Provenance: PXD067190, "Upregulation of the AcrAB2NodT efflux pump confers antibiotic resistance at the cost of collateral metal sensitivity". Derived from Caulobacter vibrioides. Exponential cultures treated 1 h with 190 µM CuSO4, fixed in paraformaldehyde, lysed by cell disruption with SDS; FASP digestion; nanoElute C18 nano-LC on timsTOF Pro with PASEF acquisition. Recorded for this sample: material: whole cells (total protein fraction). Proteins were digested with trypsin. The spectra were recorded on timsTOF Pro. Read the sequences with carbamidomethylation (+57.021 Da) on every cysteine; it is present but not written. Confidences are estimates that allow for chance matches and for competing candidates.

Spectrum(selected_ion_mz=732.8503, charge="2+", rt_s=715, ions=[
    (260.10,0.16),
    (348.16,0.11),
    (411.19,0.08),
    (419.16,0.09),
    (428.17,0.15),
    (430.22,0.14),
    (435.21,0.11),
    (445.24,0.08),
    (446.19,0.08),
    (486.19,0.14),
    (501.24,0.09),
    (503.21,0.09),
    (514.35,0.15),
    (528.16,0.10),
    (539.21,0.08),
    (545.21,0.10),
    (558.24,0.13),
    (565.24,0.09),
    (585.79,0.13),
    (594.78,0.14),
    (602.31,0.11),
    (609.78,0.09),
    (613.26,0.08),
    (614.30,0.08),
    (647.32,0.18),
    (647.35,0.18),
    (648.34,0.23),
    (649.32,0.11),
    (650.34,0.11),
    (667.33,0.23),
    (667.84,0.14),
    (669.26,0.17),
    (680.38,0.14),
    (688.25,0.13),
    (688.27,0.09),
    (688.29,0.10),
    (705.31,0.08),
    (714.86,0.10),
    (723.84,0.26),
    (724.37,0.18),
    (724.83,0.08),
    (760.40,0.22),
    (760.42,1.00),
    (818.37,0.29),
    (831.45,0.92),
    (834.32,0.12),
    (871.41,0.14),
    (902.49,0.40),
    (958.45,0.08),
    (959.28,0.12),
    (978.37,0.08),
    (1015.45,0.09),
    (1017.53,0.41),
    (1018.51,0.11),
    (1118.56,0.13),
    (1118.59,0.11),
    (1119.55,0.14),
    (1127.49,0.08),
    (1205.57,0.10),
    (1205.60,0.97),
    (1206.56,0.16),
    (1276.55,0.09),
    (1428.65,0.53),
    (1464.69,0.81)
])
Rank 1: MQSTDAALAEQATK (prob. 0.99)
Modified residues: none
Chemical formula: C59H101N17O24S
Calculated monoisotopic mass: 1463.6926 Da
Mass error: -4.5 ppm
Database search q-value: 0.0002
Observed mass: 1463.686 Da
Order taken from the database: A9-K14
Assignments: 760.42 -> y7; 831.45 -> y8; 902.49 -> y9; 1017.53 -> y10; 1118.56 -> y11; 1205.60 -> y12; 667.33 -> y13++; 818.37 -> b8; 430.22 -> y4-NH3; 723.84 -> p-H2O++; 1464.69 -> p